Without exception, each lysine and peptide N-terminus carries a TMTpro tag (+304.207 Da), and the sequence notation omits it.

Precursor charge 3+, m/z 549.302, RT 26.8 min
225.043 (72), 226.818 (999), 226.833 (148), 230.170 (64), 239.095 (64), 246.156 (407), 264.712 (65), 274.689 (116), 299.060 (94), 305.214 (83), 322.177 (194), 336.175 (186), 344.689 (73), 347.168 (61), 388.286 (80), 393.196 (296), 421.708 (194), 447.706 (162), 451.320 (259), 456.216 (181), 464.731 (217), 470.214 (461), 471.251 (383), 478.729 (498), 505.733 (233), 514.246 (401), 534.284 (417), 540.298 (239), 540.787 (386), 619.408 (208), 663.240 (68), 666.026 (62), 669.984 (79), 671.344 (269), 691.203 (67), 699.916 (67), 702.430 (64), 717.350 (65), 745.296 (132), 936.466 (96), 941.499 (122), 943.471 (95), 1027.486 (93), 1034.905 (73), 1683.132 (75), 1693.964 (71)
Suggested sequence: DNHNGNAAPK, 99%
Formula: C57[13C]14H114N18[15N]4O22
Calculated mass: 1644.8829 Da
Matched intensity: 43%
Cleavages seen: 8 of 9
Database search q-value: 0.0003
Protein match: Uncharacterized protein (Bd3026, Q6MIW9)
Species: Bdellovibrio bacteriovorus
Precursor neutral mass: 1644.884 Da
Order taken from the database: D1-N2
Matched peaks:
m/z 478.729: b6(2+)
m/z 470.214: b6-17(2+)
m/z 534.284: b2
m/z 514.246: b7(2+)
m/z 393.196: b4(2+)
m/z 671.344: b3
m/z 451.320: y1
m/z 505.733: b7-17(2+)
m/z 619.408: y3
m/z 421.708: b5(2+)
m/z 336.175: b3(2+)
m/z 274.689: y2(2+)
m/z 1027.486: b7
m/z 305.214: whole tag

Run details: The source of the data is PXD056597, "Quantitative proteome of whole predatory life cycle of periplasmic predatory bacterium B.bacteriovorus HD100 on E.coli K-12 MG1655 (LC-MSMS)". Sample from Bdellovibrio bacteriovorus HD100. Recorded for this sample: strain: HD100 and K-12 MG1655; material: cell pellet; genotype: wild type; medium: Ca/HEPES buffer. Enzymatic digestion was performed using trypsin. Spectra from Orbitrap Fusion Lumos.